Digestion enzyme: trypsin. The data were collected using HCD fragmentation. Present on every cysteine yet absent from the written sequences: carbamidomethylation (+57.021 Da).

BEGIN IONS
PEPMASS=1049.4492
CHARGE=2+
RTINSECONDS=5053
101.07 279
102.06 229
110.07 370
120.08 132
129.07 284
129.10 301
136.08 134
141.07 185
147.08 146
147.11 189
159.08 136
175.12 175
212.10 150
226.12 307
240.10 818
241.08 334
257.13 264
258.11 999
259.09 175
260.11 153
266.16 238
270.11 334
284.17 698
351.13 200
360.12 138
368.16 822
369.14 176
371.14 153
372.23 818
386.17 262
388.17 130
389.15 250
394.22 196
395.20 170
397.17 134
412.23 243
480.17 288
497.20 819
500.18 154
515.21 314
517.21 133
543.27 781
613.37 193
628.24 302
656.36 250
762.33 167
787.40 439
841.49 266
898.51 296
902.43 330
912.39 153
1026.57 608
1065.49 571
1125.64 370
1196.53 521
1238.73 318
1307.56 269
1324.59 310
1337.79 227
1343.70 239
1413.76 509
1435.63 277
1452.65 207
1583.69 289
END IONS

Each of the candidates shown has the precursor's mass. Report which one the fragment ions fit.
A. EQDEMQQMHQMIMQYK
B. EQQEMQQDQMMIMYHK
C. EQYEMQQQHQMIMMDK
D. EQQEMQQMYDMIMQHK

Answer: D

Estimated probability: 0.99
Labelled peaks: 258.11 [b2]; 368.16 [b3-H2O]; 497.20 [b4-H2O]; 240.10 [b2-H2O]; 543.27 [y4]; 284.17 [y2]; 1065.49 [y8]; 1196.53 [y9]; 787.40 [y6]; 110.07 [immonium H]; 241.08 [b2-NH3]; 902.43 [y7]; 515.21 [b4]; 1324.59 [y10]; 628.24 [b5-H2O]; 129.10 [y1-H2O]; 1583.69 [y12]; 101.07 [immonium Q]; 1435.63 [y11-NH3]; 1307.56 [y10-NH3]; 257.13 [int. QQ]; 386.17 [b3]; 656.36 [y5]; 389.15 [int. QEM]; 412.23 [y3]; 266.16 [y2-H2O]; 102.06 [a1]; 1452.65 [y11]; 394.22 [y3-H2O]; 147.11 [y1]; 369.14 [b3-NH3]; 395.20 [y3-NH3]; 912.39 [y14-NH3++]; 260.11 [int. MQ]; 371.14 [int. QEM-H2O]; 397.17 [int. MQH]; 136.08 [immonium Y]; 517.21 [int. QQEM]; 388.17 [int. MQQ]